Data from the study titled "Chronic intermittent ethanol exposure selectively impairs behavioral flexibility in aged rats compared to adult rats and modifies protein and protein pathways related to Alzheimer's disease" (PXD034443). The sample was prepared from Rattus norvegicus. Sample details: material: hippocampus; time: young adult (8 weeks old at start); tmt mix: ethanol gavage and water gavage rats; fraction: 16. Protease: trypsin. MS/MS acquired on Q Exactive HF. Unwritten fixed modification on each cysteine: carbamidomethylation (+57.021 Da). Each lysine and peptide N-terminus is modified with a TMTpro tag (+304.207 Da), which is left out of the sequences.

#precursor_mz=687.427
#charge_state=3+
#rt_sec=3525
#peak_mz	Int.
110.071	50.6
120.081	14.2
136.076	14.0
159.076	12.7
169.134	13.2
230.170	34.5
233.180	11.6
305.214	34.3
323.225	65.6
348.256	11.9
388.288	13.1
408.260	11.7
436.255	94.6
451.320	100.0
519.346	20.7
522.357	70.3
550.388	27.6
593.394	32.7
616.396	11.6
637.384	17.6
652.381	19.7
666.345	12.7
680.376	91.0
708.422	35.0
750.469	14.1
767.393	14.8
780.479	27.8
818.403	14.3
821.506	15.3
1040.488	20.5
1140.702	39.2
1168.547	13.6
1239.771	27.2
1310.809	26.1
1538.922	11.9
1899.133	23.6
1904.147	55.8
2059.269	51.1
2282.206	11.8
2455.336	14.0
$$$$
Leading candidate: KGFAQVAIDAK (confidence 0.99)
Chemical formula: C76[13C]21H161N17[15N]6O24; Explained intensity: 31%; Cleavages seen: 6 of 10; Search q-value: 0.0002; Source protein: Transmembrane protein 68 (Tmem68, D3ZF19); Species: Rattus norvegicus; Precursor neutral mass: 2059.259 Da; Stretches of unproven order: K1-Q5
Labelled peaks: 451.320 -> y1 +K, 522.357 -> y2 +A, 637.384 -> y3 +D, 750.469 -> y4 +I, 821.506 -> y5 +A, 1140.702 -> b5, 1239.771 -> b6 +V, 1310.809 -> b7 +A, 1538.922 -> b9 +ID, 120.081 -> imm F, 305.214 -> whole tag